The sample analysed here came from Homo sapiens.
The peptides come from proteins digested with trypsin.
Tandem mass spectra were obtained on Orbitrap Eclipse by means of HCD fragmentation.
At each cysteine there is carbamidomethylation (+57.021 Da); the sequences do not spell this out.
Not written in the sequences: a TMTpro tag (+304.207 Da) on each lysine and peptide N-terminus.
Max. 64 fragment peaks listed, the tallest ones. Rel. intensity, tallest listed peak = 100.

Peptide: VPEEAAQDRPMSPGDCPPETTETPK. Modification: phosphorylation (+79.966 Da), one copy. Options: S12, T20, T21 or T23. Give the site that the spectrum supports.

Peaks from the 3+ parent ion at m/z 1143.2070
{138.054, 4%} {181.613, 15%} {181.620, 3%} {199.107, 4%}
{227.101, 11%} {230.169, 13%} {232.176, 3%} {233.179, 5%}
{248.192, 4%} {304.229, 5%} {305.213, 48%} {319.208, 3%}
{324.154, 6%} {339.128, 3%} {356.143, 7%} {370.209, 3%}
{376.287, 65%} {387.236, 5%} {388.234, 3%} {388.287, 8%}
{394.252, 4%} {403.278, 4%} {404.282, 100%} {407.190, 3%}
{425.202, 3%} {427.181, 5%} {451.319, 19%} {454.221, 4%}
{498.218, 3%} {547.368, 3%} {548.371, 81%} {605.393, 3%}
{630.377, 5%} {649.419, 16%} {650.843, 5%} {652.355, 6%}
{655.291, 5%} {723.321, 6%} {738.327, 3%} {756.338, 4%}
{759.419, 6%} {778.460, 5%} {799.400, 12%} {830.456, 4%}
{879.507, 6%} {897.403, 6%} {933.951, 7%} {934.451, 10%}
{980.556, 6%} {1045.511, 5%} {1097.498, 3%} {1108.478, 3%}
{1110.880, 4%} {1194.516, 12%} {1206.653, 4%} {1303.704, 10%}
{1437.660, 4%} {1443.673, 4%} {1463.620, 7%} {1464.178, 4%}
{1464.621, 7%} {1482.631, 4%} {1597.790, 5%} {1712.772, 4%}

Ion evidence (y9++ at 652.355, y6+ at 980.556 and y9+ at 1303.704) fits S12, not T20. It is S12, and not T21, that fits y9++ at 652.355, y6+ at 980.556 and y9+ at 1303.704. There is a fit between y3+ at 649.419, y6+ at 980.556 and y9+ at 1303.704 and S12, and none between y3+ at 649.419, y6+ at 980.556 and y9+ at 1303.704 and T23. Result: site S12, VPEEAAQDRPMS[Phospho]PGDCPPETTETPK.

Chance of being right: 99%
Fragment ions:
199.107	int(TP)
227.101	int(PE)
305.213	cleaved tag
324.154	int(PPE)
356.143	int(PEE)
376.287	a1+
404.282	b1+
425.202	int(PPET)
427.181	int(PEEA)
451.319	y1+
498.218	int(PEEAA)
548.371	y2+
630.377	b3+
649.419	y3+
650.843	b9++
652.355	y9++
655.291	int(PPETTE)
759.419	b4+
778.460	y4+
799.400	b12-H3PO4++
830.456	b5+
879.507	y5+
933.951	b15-H3PO4++
934.451	b15-H3PO4++ M+1
980.556	y6+
1206.653	y8+
1303.704	y9+
1597.790	b12-H3PO4+